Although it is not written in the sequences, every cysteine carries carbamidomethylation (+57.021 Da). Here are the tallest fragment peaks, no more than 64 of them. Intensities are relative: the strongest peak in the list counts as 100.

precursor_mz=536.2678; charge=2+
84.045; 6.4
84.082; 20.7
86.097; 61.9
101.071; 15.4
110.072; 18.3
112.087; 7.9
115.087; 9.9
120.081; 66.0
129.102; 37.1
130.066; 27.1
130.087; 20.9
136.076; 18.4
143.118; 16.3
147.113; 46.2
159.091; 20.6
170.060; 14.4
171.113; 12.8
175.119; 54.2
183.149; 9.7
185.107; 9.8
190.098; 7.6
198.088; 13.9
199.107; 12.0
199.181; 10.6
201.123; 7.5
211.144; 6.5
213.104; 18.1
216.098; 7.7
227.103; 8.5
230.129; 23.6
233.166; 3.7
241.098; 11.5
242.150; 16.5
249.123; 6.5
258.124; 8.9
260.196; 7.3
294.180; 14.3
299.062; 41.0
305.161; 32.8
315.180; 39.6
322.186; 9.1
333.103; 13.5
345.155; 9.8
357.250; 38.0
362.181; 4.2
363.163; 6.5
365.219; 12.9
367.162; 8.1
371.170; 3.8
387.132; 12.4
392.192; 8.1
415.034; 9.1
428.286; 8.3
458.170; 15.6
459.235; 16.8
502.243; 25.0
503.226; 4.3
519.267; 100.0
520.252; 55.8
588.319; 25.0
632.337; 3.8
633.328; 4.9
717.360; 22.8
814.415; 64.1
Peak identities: imm E-H2O at 84.05, imm K-NH3 at 84.08, imm L/I at 86.10, y1-H2O at 129.10, y1-NH3 at 130.09, y1 at 147.11, imm W at 159.09, a2 at 230.13, b2 at 258.12, y2 at 260.20, y3 at 357.25, internal PEC at 387.13, y4 at 428.29, internal APEC at 458.17, y5 at 588.32, y6 at 717.36, y7 at 814.42
Peptide call: WAPECAPLK
Match confidence: very high
Modifications: only the fixed ones; Molecular formula: C49H74N12O13S; Precursor mass error: -0.8 ppm; Cleavages seen: 7 of 8; Measured neutral mass: 1070.521 Da; Specificity: one end was not made by the enzyme

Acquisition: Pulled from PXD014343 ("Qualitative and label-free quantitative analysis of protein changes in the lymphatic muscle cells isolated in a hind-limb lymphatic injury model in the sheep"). The biological source of the sample is Ovis aries. In a sheep model of lymphatic injury, one of two parallel hind-limb lymphatic collecting vessels was ligated while the contralateral limb served as internal control. Lymphatic muscle cells were grown out from remodeled and control vessels, pooled by leg of origin across three sheep, and compared by label-free bottom-up proteomics to assess mitochondrial dysfunction and oxidative stress. Enzymatic digestion was performed using trypsin. The mass spectrometer was Q Exactive.